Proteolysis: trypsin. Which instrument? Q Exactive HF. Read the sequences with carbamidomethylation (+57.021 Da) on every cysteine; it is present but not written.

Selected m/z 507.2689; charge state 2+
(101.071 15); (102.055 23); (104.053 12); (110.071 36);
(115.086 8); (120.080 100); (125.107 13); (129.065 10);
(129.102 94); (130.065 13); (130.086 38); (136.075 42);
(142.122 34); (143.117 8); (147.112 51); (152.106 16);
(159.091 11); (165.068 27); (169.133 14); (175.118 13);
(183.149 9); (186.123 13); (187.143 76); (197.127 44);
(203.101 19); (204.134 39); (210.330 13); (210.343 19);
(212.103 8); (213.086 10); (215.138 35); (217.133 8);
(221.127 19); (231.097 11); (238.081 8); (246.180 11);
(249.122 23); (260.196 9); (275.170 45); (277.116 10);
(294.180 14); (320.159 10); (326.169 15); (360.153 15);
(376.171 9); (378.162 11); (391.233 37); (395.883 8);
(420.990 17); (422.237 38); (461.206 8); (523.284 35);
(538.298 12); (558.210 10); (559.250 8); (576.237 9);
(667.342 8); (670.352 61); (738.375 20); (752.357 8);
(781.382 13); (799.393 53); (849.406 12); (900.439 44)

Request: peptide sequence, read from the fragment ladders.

For the precursor at m/z 507.2689 in charge state 2+, the neutral mass is 1012.523 Da.

y ions in order from the C-terminus, measured from water plus a proton (19.018):
y1 147.112: +128.094 = K
y2 204.134: +57.022 = G
y3 275.170: +71.036 = A
y4 422.237: +147.067 = F
y5 523.284: +101.047 = T
y6 670.352: +147.068 = F
y7 799.393: +129.041 = E
y8 900.439: +101.046 = T
The last y ion falls 113.09 short of MH+, which corresponds to L/I

The spectrum is assigned to LTEFTFAGK, calculated mass 1012.523 Da. Note that the steps do not separate L from I.

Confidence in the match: 99%
Assigned peaks: {"y1": 147.11, "y2": 204.13, "y3": 275.17, "y4": 422.24, "y5": 523.28, "y6": 670.35, "y7": 799.39, "y8": 900.44, "b2": 215.14, "y1-18": 129.10, "y1-17": 130.09, "y2-18": 186.12, "y7-18": 781.38, "b2-18": 197.13, "b3-18": 326.17, "b8-18": 849.41, "a2": 187.14, "internal AG-28": 101.07, "internal AG": 129.07, "internal TE-28": 203.10, "internal TE-18": 213.09, "internal FT-28": 221.13, "internal TE": 231.10, "internal FT": 249.12, "internal EF": 277.12, "internal TFA": 320.16, "internal TEF-18": 360.15, "internal TEF": 378.16, "imm. E": 102.06, "imm. F": 120.08}